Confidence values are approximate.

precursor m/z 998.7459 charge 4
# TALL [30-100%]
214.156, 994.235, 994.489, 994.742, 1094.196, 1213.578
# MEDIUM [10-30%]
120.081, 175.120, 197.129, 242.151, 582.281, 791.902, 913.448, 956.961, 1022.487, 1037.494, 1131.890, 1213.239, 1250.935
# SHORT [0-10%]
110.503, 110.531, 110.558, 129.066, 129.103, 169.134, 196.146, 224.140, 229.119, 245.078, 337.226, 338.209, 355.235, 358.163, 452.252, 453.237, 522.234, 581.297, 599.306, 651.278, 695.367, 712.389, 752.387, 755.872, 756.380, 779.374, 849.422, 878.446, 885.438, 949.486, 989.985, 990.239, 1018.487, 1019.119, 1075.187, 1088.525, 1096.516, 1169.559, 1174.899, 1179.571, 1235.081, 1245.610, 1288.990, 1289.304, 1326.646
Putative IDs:
  QILDELGIGGERLEMFFMSGADAGKFTEAVKEMTDR	99%
Formula: C173H275N45O57S3
Bonds covered: 24 of 35
From protein: F420-non-reducing hydrogenase vhu iron-sulfur subunit D (vhuD, Q6LWL3)
Species: Methanococcus maripaludis
Measured neutral mass: 3990.954 Da
Residues the ladder does not order: Q1-I2, G10-E14, G20-A21, G24-K25, T27-E28, M33-D35
Peaks accounted for: imm(F) 120.081, internal GA 129.066, y1 175.120, a2 214.156, b2-H2O 224.140, internal LD 229.119, b2 242.151, internal DE 245.078, b3-H2O 337.226, b3-NH3 338.209, b3 355.235, internal LDE 358.163, b4-H2O 452.252, b4-NH3 453.237, y4 522.234, b5-H2O 581.297, b5-NH3 582.281, b5 599.306, y5 651.278, b6-NH3 695.367, b6 712.389, b7-NH3 752.387, y13++ 756.380, y6 779.374, y14++ 791.902, y15++ 849.422, y7 878.446, y17++ 913.448, y8 949.486, y18++ 956.961, precursor-H2O++++ 994.235, precursor-NH3++++ 994.489, precursor-NH3++++ isotope 994.742, y27+++ 1018.487, y19++ 1022.487, y28+++ 1037.494, y29+++ 1075.187, y30+++ 1094.196, y31+++ 1131.890, y21++ 1169.559, y32+++ 1174.899, y10 1179.571, y33+++ 1213.239, y33+++ isotope 1213.578, y22++ 1235.081, y34+++ 1250.935, y11 1326.646

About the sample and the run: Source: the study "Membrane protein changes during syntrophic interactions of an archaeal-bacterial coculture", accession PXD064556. Species in the dataset: Nitratidesulfovibrio vulgaris str. Hildenborough and Methanococcus maripaludis S2. Proteins were proteolysed with trypsin. Spectra were recorded on Orbitrap Exploris 480 using HCD fragmentation.